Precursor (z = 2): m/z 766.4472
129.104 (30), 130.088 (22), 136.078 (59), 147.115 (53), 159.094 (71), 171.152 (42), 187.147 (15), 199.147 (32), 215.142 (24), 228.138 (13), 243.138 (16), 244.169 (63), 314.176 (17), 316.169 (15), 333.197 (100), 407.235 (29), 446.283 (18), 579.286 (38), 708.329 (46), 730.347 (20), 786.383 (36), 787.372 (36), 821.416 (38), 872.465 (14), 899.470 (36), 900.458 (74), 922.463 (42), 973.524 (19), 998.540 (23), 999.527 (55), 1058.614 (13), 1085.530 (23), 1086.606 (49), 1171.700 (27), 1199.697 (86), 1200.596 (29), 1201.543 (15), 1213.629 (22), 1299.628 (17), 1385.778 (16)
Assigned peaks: [(147.115, "y1+"), (333.197, "y2+"), (446.283, "y3+"), (228.138, "b2+"), (973.524, "b8+"), (1086.606, "b9+"), (1199.697, "b10+"), (1385.778, "b11+"), (129.104, "y1-H2O+"), (130.088, "y1-NH3+"), (316.169, "y2-NH3+"), (1058.614, "a9+"), (1171.700, "a10+"), (136.078, "imm. Y"), (159.094, "imm. W")]
Candidate sequences:
#1 VQLRPYESIIWK, probability 90%
Mods: none; Formula: C73H114N18O18; Backbone bonds with an ion: 5 of 11; Protein match: Alpha,alpha-phosphotrehalase (treC, A0A1D2LT62); Residues: 540-551; Species: Brochothrix thermosphacta; Observed mass: 1530.880 Da

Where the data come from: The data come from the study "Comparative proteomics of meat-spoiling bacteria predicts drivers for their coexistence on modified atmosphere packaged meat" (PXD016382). Recorded for this sample: material: bacterial cells; medium: meat simulation medium; time: exponential growth phase. Proteins were subjected to digestion with trypsin. Instrument: Q Exactive HF-X; fragmentation: HCD.